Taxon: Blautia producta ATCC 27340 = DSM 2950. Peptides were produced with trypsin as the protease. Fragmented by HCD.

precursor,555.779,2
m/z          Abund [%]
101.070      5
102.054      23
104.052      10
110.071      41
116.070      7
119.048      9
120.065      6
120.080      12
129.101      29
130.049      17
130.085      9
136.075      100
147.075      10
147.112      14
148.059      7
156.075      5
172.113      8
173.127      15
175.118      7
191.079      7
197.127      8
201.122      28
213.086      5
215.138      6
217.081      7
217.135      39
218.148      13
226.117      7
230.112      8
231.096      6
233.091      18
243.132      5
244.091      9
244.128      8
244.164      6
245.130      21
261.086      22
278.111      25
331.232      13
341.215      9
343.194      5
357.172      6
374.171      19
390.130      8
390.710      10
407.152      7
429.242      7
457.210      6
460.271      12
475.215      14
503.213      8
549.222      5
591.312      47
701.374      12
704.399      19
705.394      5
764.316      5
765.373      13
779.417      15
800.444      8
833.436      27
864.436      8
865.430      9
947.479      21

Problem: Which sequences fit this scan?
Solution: YNEIMEIAK
Match confidence: confident, 99%

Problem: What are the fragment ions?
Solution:
147.112,y1+
218.148,y2+
331.232,y3+
460.271,y4+
591.312,y5+
704.399,y6+
833.436,y7+
947.479,y8+
278.111,b2+
407.152,b3+
129.101,y1-H2O+
130.085,y1-NH3+
201.122,y2-NH3+
261.086,b2-NH3+
390.130,b3-NH3+
503.213,b4-NH3+
215.138,EI-CO internal
217.135,IM-CO internal
243.132,EI internal
244.091,NE internal
245.130,IM internal
357.172,NEI internal
374.171,EIM internal
102.054,Imm-E
104.052,Imm-M
136.075,Imm-Y

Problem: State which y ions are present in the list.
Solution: y1, y2, y3, y4, y5, y6, y7 and y8.

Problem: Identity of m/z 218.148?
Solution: Assignment for m/z 218.148: y2+, i.e. the last 2 residues (AK), charge 1+.

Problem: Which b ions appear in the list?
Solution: b2 and b3.